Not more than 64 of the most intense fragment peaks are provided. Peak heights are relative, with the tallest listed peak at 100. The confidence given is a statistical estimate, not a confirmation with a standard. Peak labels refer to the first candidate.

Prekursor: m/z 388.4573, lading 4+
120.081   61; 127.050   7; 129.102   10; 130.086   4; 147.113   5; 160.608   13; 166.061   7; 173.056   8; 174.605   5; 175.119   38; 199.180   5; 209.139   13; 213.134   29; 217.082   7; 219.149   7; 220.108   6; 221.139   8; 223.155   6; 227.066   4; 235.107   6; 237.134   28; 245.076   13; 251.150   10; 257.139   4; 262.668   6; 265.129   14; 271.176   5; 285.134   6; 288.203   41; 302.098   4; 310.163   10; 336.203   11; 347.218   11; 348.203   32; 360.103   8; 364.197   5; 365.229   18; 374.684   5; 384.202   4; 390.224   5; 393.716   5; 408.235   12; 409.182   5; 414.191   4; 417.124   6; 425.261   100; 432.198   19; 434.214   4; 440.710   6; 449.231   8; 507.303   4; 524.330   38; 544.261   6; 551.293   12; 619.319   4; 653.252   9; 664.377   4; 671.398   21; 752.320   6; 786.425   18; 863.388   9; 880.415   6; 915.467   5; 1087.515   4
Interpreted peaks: [(175.12, "y1 +R"), (288.20, "y2 +L"), (425.26, "y3 +H"), (213.13, "y3++"), (524.33, "y4 +V"), (262.67, "y4++"), (671.40, "y5 +F"), (336.20, "y5++"), (786.43, "y6 +D"), (393.72, "y6++"), (915.47, "y7 +E"), (1087.52, "y9 +GD"), (544.26, "y9++"), (365.23, "b3 +KVH"), (880.42, "b8"), (440.71, "b8++"), (271.18, "y2-NH3"), (408.24, "y3-NH3"), (507.30, "y4-NH3"), (449.23, "y7-H2O++"), (347.22, "b3-H2O"), (348.20, "b3-NH3"), (174.61, "b3-NH3++"), (619.32, "b6-NH3"), (310.16, "b6-NH3++"), (374.68, "b7-NH3++"), (863.39, "b8-NH3"), (432.20, "b8-NH3++"), (384.20, "precursor-NH3++++"), (173.06, "internal-GD"), (209.14, "internal-VH-CO"), (217.08, "internal-DE-CO"), (223.16, "internal-HL-CO"), (227.07, "internal-DE-H2O"), (237.13, "internal-VH"), (245.08, "internal-DE"), (251.15, "internal-HL"), (302.10, "internal-GDE"), (360.10, "internal-DED"), (409.18, "internal-HVGD"), (417.12, "internal-GDED"), (120.08, "Imm-F")]
Plausible peptides: {"KVHVGDEDFVHLR": 0.99}
Mods: none; Calculated monoisotopic mass: 1549.8001 Da; Matched intensity: 81%; Protein's organism: Homo sapiens; Residues whose order the peaks leave open: K1-H3, G5-D6

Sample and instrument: The specimen is from Homo sapiens. Conditions of this sample: clinical group: histologically normal; time: fetal; material: liver; extract: basic reversed-phase peptide fractionation; method: basic reversed-phase fractionation, LTQ Orbitrap Elite; fraction: 25. Acquired with HCD fragmentation.